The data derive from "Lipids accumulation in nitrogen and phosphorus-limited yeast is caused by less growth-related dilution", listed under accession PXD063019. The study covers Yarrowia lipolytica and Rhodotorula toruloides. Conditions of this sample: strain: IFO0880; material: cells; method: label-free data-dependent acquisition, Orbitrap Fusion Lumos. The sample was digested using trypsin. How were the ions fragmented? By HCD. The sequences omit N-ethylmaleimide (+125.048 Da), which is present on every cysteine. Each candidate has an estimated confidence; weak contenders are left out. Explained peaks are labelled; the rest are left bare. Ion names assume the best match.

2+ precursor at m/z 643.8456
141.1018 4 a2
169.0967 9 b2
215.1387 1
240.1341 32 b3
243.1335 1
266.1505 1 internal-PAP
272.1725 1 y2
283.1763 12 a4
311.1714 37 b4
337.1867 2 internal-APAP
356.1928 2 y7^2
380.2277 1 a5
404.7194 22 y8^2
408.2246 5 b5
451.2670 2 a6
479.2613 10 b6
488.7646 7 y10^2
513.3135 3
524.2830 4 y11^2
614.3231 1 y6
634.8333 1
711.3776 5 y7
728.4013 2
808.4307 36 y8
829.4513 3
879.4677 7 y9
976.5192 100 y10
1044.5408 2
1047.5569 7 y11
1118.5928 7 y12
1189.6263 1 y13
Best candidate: PAAAPAPPPSSAPR (prob. 99%)
PTMs: none; Elemental formula: C57H91N17O17; Mass error: -1.0 ppm; Share of listed intensity explained: 96%; Bond coverage: 9 of 13; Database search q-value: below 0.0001; Residues whose order the peaks leave open: P9-A12, P13-R14